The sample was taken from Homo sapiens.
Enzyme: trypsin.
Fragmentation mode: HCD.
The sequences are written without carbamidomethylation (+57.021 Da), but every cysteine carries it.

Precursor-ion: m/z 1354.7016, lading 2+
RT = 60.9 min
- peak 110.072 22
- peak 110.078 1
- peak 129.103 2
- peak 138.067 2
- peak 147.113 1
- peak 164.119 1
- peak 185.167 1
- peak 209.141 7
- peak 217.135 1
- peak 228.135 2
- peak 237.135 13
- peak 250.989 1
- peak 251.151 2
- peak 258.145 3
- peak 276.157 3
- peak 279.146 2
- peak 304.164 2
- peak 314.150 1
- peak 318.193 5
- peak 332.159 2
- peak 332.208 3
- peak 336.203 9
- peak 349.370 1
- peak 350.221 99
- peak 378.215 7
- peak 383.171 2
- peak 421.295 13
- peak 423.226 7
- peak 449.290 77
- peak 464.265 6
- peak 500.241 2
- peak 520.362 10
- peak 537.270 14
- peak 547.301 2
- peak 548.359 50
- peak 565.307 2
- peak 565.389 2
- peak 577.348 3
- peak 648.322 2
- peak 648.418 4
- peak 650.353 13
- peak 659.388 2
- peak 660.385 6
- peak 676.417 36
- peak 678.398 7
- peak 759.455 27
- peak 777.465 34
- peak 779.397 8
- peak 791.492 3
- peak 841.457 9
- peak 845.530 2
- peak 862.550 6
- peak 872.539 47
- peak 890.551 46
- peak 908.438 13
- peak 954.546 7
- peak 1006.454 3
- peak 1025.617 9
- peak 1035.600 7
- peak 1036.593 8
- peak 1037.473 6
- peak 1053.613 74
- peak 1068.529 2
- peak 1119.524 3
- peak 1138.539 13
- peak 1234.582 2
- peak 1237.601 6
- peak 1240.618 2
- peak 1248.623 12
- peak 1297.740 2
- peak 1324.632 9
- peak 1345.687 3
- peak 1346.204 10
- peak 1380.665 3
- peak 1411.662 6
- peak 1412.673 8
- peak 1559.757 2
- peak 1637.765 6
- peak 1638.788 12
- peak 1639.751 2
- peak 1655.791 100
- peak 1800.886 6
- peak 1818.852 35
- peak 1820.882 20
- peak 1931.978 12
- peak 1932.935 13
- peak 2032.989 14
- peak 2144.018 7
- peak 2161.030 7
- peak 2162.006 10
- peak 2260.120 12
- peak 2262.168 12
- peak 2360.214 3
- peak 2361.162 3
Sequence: VLHVVQTLYPFSSVTEEELNFEK (99%)
Mods: none; Molecular formula: C125H190N28O39; Theoretical neutral mass: 2707.3745 Da; Precursor mass error: +5.2 ppm; Explained intensity: 82%; Bonds covered: 19 of 22; Source protein: Cytoplasmic protein NCK2 (NCK2, O43639); Protein positions: 196-218; Precursor neutral mass: 2707.389 Da; Order taken from the database: V1-L2, P10-F11, T15-E16
Fragment annotation: {"110.07": "Imm-H", "129.10": "y1-H2O", "147.11": "y1", "185.17": "a2", "209.14": "int. HV-CO", "228.14": "int. VQ", "237.14": "int. HV", "251.15": "int. LH", "258.15": "y2-H2O", "276.16": "y2", "314.15": "int. PFS-H2O", "332.16": "int. PFS", "332.21": "b3-H2O", "336.20": "int. HVV", "350.22": "b3", "421.30": "a4", "423.23": "y3", "449.29": "b4", "464.27": "int. HVVQ", "520.36": "a5", "537.27": "y4", "548.36": "b5", "648.42": "a6", "650.35": "y5", "659.39": "b6-NH3", "676.42": "b6", "759.46": "b7-H2O", "777.47": "b7", "779.40": "y6", "862.55": "a8", "872.54": "b8-H2O", "890.55": "b8", "908.44": "y7", "1025.62": "a9", "1035.60": "b9-H2O", "1036.59": "b9-NH3", "1053.61": "b9", "1138.54": "y9", "1237.60": "y10", "1248.62": "y21++", "1297.74": "b11", "1324.63": "y11", "1345.69": "p-H2O++", "1411.66": "y12", "1412.67": "y12 13C", "1637.77": "y14-H2O", "1655.79": "y14", "1818.85": "y15", "2032.99": "y17", "2144.02": "y18-NH3", "2161.03": "y18", "2260.12": "y19"}